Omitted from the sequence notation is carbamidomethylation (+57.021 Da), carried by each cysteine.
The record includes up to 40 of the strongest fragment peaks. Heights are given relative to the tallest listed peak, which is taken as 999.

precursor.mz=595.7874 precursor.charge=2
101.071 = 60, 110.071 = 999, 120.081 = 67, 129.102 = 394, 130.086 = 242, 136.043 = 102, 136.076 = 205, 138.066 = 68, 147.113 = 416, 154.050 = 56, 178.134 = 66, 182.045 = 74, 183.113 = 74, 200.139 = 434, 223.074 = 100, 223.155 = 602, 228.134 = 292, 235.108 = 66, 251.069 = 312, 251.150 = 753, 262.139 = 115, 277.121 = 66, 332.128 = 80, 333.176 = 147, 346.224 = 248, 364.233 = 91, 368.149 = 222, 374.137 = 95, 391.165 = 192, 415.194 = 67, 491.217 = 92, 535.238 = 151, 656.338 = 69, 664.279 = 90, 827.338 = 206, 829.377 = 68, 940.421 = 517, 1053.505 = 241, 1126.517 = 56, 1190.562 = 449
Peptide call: HLLYESDADK, 99%
Formula: C52H79N13O19
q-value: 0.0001
Species: Danio rerio
Residues the ladder does not order: S6-D7
Fragment matches: 147.113 y1, 262.139 y2, 333.176 y3, 535.238 y5, 664.279 y6, 827.338 y7, 940.421 y8, 1053.505 y9, 251.150 b2, 364.233 b3, 656.338 b5, 129.102 y1-H2O, 130.086 y1-NH3, 346.224 b3-H2O, 223.155 a2, 1190.562 precursor, 110.071 immonium H, 136.076 immonium Y

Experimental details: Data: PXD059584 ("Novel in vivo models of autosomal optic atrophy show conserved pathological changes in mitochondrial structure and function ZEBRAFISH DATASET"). Species of origin: Danio rerio. 25 larval heads lysed in LYSE buffer with beads and sonication; iST kit (PreOmics) digestion; C18 nano-LC (Ultimate 3000 RSLCnano) on Q Exactive, HCD; MaxQuant label-free quantification. Recorded for this sample: material: larval heads. The digestion used trypsin. Instrument for these spectra: Q Exactive. Fragment m/z values are singly charged equivalents where a charge could be assigned, and as recorded otherwise.